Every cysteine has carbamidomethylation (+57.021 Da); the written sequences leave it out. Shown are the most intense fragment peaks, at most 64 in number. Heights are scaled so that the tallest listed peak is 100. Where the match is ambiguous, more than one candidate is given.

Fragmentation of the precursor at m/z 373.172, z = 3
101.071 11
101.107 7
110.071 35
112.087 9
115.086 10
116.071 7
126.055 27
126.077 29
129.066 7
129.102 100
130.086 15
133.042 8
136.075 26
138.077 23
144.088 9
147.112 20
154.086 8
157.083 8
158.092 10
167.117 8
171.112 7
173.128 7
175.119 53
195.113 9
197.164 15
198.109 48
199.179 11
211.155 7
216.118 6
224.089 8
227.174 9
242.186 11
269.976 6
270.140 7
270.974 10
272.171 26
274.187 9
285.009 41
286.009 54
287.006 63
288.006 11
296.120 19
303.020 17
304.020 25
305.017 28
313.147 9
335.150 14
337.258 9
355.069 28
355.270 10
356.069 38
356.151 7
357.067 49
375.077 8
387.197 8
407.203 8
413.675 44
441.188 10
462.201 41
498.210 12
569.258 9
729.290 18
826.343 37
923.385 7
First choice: PPPPCCHPR
P(correct): 99%
Other candidates: nothing close
Modified residues: only the fixed ones | Monoisotopic mass: 1116.4957 Da | Intensity explained: 25% | Cleavages seen: 6 of 8 | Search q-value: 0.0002
Fragment assignments: 110.071 (imm. H), 112.087 (imm. R-NH3), 133.042 (imm. C(cam)), 158.092 (y1-NH3), 167.117 (a2), 175.119 (y1), 195.113 (b2), 272.171 (y2), 413.675 (y6++), 462.201 (y7++), 569.258 (y4), 729.290 (y5), 826.343 (y6)

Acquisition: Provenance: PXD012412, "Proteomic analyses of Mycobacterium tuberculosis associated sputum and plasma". Organisms in this study: Mycobacterium tuberculosis and Homo sapiens. Sample conditions: extract: FASP tryptic digest. Proteolysis: trypsin. Tandem mass spectra were obtained on Q Exactive by means of HCD fragmentation.